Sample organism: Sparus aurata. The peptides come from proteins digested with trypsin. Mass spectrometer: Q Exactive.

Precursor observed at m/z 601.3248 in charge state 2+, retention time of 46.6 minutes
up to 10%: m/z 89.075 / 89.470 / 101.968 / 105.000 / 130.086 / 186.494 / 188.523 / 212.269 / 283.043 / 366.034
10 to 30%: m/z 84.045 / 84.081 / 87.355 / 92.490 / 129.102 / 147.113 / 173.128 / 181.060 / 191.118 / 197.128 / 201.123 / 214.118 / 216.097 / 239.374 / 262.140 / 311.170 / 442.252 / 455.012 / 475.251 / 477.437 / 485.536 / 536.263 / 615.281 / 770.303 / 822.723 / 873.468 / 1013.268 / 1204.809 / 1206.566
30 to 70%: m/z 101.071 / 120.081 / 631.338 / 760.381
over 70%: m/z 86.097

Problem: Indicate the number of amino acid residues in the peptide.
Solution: The peptide has 11 residues.

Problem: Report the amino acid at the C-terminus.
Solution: That is lysine (K).

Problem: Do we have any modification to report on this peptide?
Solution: No modifications to list.

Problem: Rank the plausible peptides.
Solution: LSQLEGVNVDK, probability 0.99

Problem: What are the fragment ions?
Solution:
147.113	y1+
262.140	y2+
475.251	y4+
631.338	y6+
760.381	y7+
873.468	y8+
201.123	b2+
129.102	y1-H2O+
130.086	y1-NH3+
311.170	b3-H2O+
173.128	a2+
214.118	int VN
216.097	int SQ
84.045	imm E-H2O
84.081	imm K-NH3
86.097	imm L/I
101.071	imm Q

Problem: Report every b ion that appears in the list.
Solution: b2.